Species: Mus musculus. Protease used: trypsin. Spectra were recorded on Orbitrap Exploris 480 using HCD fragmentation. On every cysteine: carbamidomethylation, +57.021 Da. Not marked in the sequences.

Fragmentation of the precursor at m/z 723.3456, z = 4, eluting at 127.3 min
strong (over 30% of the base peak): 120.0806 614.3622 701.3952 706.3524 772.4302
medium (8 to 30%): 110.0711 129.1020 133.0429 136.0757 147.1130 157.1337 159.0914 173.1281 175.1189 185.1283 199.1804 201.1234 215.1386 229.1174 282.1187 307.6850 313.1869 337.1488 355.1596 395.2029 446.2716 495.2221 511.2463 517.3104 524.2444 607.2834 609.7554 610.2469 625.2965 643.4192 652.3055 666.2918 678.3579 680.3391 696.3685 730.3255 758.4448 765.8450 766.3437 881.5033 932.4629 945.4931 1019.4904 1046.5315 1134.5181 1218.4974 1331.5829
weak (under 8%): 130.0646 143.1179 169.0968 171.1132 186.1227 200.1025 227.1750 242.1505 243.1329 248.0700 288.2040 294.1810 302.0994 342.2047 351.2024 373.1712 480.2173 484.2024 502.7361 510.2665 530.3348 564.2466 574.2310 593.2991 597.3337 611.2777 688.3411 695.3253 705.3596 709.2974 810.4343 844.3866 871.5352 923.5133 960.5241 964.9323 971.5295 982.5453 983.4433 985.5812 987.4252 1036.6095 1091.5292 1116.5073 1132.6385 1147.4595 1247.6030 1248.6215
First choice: LDNLHSCFCALQALIDSCASPASLAR, probability 99%
Modified residues: only the fixed ones; Formula: C121H196N36O40S3; Calculated mass: 2889.3572 Da; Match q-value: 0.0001
Annotation:
110.0711 Imm-H
120.0806 Imm-F
133.0429 Imm-C(cam)
157.1337 AL-CO internal
169.0968 PA internal
175.1189 y1
185.1283 AL internal
199.1804 LI-CO internal
200.1025 QA internal
201.1234 a2
227.1750 LI internal
229.1174 b2
242.1505 LQ internal
248.0700 SC internal
307.6850 y6²⁺
313.1869 ALQ internal
342.2047 LID internal
351.2024 y7²⁺
446.2716 y4
480.2173 DNLH internal
517.3104 y5
574.2310 b9²⁺
593.2991 b5
597.3337 y6-NH3
609.7554 b10²⁺
614.3622 y6
666.2918 b11²⁺
680.3391 b6
701.3952 y7
730.3255 b12²⁺
765.8450 b13²⁺
766.3437 b13²⁺+i
772.4302 y8
932.4629 y9
987.4252 b8
1019.4904 y10
1116.5073 y11-H2O
1134.5181 y11
1147.4595 b9
1218.4974 b10
1247.6030 y12
1331.5829 b11